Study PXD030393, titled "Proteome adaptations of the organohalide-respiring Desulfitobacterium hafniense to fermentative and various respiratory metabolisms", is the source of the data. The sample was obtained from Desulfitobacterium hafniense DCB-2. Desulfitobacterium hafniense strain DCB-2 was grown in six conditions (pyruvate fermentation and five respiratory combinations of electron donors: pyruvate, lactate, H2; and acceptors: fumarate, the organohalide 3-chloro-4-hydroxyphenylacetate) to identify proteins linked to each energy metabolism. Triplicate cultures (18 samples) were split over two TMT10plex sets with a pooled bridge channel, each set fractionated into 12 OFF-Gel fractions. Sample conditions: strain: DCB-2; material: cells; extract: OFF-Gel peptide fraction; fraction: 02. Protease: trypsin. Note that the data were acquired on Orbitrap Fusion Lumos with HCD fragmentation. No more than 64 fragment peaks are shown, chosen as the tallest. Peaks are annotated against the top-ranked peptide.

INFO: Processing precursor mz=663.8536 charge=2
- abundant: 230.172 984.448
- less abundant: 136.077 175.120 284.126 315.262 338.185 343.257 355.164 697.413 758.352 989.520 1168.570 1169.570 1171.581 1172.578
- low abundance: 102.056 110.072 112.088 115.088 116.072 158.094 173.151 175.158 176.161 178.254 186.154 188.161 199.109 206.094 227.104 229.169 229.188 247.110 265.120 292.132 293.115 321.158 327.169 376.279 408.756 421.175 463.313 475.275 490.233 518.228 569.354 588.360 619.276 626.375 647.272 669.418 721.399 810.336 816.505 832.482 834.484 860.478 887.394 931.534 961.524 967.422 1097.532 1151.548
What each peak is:
cleaved tag	230.172
y_8	984.448
y_2	338.185
a_1	315.262
b_1	343.257
Imm-Y	136.077
y_1	175.120
y_6	758.352
b_5	697.413
int(PEGA)	355.164
int(PEG)	284.126
b_7	989.520
y_2-NH3	321.158
y_1-NH3	158.094
b_6	860.478
b_4	626.375
y_8-NH3	967.422
int(PE)	227.104
int(PEGAYE)	647.272
a_5	669.418
int(PE-CO)	199.109
y_7	887.394
a_7	961.524
int(PEGAY)	518.228
a_6	832.482
int(YE)	293.115
int(YE-CO)	265.120
int(GAY)	292.132
b_3	569.354
int(EGAY)	421.175
Imm-R-NH3	112.088
Imm-E	102.056
Best candidate: (+229.16)-LPEGAYEYR, 99%
Bond coverage: 8 of 8
From protein: Prokaryotic membrane lipoprotein lipid attachment site profile (Dhaf_1643, B8FPG4)
Residues: 297-305
Order not fixed by the main ion series: none